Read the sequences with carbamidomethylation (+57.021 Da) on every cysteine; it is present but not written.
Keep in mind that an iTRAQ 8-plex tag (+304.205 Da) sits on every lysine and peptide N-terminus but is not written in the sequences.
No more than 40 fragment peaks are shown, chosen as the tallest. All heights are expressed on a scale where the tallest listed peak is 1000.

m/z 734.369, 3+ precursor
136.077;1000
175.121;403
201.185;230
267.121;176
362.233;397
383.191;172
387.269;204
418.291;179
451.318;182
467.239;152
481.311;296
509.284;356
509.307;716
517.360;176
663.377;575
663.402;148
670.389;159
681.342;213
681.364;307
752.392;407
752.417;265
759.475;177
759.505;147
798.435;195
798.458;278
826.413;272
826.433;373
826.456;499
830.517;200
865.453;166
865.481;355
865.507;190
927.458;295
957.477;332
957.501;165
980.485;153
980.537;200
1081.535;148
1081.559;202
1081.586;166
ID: GFPGYMYTDLATIYER 99%
Modifications: only the fixed ones
Calculated mass: 2200.0817 Da
Intensity explained: 48%
Backbone bonds with an ion: 10 of 15
Precursor neutral mass: 2200.085 Da
Labelled peaks: 136.077: immonium Y; 175.121: y1; 362.233: b1; 481.311: a2; 509.307: b2; 663.377: b4; 681.364: y5; 752.392: y6; 826.433: b5; 865.481: y7; 957.477: b6; 1081.559: y9

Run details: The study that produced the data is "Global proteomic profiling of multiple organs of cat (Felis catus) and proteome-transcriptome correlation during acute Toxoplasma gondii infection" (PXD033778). Source species: Felis catus. Experimental condition: time: 7 days post-infection. Peptides were generated by digestion with trypsin. The mass spectrometer was TripleTOF 5600.